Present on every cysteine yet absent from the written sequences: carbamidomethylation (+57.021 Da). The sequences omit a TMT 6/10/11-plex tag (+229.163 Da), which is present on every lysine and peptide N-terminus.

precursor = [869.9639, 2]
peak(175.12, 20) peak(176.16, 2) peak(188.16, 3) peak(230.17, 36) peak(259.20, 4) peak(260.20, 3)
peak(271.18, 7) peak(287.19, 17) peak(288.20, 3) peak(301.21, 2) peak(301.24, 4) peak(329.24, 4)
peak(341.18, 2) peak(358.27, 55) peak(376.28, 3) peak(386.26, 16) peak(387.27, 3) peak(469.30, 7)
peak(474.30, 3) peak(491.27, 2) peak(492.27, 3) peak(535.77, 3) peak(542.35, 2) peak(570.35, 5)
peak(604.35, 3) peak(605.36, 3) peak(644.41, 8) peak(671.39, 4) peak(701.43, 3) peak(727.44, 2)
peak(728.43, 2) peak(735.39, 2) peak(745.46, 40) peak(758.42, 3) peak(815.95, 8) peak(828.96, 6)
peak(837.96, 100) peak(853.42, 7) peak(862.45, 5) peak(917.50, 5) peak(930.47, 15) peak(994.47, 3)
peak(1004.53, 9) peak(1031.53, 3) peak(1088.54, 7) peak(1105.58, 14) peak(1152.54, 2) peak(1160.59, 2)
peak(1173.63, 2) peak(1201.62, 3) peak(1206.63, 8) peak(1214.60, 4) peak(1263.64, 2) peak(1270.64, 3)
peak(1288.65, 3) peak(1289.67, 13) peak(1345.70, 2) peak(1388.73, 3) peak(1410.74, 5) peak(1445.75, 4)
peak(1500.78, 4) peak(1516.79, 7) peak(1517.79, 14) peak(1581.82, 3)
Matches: {"GVM[Oxidation]TTSGDTGLSVIR": "secure, 99%"}
Modifications: oxidation on M3; Formula: C69[13C]4H128N19[15N]O26S; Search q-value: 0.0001; Organism: Mus musculus; Precursor neutral mass: 1737.913 Da; Order not fixed by the main ion series: G7-D8
Annotated peaks: 175.12: y(1), 230.17: whole tag, 259.20: a(1), 271.18: y(2)-NH3, 287.19: b(1), 288.20: y(2), 358.27: a(2), 386.26: b(2), 387.27: y(3), 469.30: b(3)-CH4SO, 474.30: y(4), 570.35: b(4)-CH4SO, 644.41: y(6), 671.39: b(5)-CH4SO, 727.44: y(7)-H2O, 728.43: y(7)-NH3, 735.39: b(5), 745.46: y(7), 758.42: b(6)-CH4SO, 837.96: precursor-CH4SO²⁺, 917.50: y(9), 930.47: b(8)-CH4SO, 994.47: b(8), 1004.53: y(10), 1088.54: b(10)-CH4SO, 1105.58: y(11), 1152.54: b(10), 1201.62: b(11)-CH4SO, 1206.63: y(12), 1288.65: b(12)-CH4SO, 1289.67: y(13)-CH4SO, 1388.73: y(14)-CH4SO

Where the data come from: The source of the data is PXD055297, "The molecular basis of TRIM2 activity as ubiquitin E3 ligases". Species in the dataset: Homo sapiens and Mus musculus. Sample conditions: method: TMT isobaric labelling, high pH reversed-phase fractionation, nanoLC-MS/MS DDA; fraction: fraction 11. The enzyme used for digestion was trypsin. Fragmented by HCD.